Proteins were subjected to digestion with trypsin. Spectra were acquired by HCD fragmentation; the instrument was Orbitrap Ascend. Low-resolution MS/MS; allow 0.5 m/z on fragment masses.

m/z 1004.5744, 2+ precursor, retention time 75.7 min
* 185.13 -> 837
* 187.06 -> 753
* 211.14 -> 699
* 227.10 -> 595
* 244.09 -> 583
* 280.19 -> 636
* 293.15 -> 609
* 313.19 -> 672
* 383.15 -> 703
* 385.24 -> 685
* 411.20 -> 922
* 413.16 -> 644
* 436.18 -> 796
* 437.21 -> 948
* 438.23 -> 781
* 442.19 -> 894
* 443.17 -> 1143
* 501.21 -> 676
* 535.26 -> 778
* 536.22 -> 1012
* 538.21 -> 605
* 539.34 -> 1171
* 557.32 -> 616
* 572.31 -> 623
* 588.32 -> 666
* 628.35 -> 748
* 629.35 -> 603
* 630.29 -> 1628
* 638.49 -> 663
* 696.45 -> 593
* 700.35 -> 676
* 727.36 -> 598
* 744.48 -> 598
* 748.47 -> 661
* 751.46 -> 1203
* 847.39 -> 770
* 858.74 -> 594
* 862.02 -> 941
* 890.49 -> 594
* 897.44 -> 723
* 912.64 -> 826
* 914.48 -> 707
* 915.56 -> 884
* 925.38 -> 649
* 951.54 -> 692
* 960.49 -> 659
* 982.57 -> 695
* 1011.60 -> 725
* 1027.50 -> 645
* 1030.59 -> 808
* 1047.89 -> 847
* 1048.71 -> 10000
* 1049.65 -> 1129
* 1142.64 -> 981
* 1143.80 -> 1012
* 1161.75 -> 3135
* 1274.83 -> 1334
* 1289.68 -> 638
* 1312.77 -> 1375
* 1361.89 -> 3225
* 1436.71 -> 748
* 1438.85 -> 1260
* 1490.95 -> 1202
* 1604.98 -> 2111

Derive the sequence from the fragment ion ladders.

With a charge of 2+, the precursor at m/z 1004.5744 amounts to 2007.134 Da as a neutral molecule.

y ions: C-terminus first, starting mass water plus a proton (19.018):
y 185.13: +166.11 = an unread stretch
y 313.19: +128.06 = K/Q
y 539.34: +226.15 = tentatively E + P, or L/I + L/I, order unknown
y 638.49: +99.15 = V
y 751.46: +112.97 = L/I
y 951.54: +200.08 = tentatively A + E, or L/I + S, or T + V, order unknown
y 1048.71: +97.17 = P
y 1161.75: +113.04 = L/I
y 1274.83: +113.08 = L/I
y 1361.89: +87.06 = S
y 1490.95: +129.06 = E
y 1604.98: +114.03 = N
Remainder from the last y ion to MH+: 403.16 = an unread stretch

The b series goes from the N-terminus, and its starting value is a proton (1.007):
b 847.39: +846.38 = an unread stretch
b 960.49: +113.10 = L/I

These singly charged ions give only part of the sequence: <gap 403.16>NESLLP<gap 200.08>LV<gap 226.15>(K/Q)<gap 166.11>. L = Leu or Ile.

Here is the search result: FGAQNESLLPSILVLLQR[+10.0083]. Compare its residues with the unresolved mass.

403.16: FGAQ, 403.186 by calculation
200.08: SI, 200.116 by calculation
226.15: LL, 226.168 by calculation
166.11: R[+10.0083], 166.109 by calculation
Total: 2007.139 Da calculated, 2007.134 Da from the precursor.

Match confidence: high
Ion assignments: 1048.71: y9 | 1361.89: y12 | 1161.75: y10 | 1604.98: y14 | 630.29: b6-NH3 | 1274.83: y11 | 751.46: y6 | 1490.95: y13 | 539.34: y4 | 1049.65: y9 iso1 | 1143.80: y10-H2O | 185.13: y1 | 1030.59: y9-H2O | 847.39: b8 | 187.06: b2-H2O | 951.54: y8 | 501.21: b5-NH3 | 313.19: y2 | 638.49: y5 | 960.49: b9